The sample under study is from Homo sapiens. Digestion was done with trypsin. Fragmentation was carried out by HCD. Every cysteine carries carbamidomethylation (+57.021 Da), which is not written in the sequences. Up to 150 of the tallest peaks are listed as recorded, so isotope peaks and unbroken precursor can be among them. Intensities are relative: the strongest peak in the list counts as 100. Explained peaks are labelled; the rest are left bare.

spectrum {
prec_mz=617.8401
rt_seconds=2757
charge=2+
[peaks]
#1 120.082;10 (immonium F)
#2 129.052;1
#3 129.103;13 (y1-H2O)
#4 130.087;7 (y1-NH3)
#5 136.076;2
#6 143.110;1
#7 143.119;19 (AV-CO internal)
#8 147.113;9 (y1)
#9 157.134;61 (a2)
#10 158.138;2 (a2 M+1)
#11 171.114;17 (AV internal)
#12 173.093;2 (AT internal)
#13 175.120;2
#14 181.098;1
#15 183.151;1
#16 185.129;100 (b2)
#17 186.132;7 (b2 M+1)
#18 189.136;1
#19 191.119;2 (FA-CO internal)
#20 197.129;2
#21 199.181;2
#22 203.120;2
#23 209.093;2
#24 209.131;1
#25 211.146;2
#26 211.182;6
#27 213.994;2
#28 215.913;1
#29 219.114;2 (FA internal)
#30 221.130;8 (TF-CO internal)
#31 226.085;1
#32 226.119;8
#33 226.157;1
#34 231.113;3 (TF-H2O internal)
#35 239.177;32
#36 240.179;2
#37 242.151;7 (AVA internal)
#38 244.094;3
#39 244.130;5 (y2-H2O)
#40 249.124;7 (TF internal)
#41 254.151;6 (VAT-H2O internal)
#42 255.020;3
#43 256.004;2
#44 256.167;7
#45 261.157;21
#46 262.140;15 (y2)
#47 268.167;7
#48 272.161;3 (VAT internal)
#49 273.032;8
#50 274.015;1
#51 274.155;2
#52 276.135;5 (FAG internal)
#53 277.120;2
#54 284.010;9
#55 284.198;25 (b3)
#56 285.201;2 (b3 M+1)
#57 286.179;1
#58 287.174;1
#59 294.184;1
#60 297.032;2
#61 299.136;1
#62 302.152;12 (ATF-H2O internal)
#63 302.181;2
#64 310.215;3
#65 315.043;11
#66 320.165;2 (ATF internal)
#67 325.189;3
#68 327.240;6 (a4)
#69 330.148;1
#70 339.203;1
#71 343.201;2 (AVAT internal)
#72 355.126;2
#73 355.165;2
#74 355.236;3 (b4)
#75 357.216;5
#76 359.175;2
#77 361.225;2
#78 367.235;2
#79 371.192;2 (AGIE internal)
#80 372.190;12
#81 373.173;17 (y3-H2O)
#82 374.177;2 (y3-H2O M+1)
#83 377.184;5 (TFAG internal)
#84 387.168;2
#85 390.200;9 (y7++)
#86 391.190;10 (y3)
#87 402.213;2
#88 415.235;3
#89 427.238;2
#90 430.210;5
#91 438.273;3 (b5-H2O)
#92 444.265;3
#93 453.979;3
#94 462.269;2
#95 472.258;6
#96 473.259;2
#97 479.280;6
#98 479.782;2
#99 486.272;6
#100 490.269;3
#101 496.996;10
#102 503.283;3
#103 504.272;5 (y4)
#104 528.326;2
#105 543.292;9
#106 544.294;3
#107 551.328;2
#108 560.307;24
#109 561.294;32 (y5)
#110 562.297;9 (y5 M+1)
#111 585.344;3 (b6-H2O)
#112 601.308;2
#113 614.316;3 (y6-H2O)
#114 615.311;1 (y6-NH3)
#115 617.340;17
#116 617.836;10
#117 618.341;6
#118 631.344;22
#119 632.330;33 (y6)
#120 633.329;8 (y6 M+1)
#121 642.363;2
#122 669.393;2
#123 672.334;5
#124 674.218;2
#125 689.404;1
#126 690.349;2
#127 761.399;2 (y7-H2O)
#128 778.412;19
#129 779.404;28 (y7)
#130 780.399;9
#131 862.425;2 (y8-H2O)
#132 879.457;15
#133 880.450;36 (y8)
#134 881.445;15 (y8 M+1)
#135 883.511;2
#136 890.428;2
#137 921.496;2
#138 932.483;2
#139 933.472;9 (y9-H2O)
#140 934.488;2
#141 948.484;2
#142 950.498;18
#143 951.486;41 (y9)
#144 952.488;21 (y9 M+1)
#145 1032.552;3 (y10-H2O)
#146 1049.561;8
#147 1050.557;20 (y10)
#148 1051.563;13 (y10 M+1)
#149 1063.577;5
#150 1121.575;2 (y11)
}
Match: LAVATFAGIEN[Deamidated]K
Conf.: near certain, 99%
Calculated monoisotopic mass: 1233.6605 Da
Backbone bonds with an ion: 11 of 11
Protein's organism: Homo sapiens
Measured neutral mass: 1233.666 Da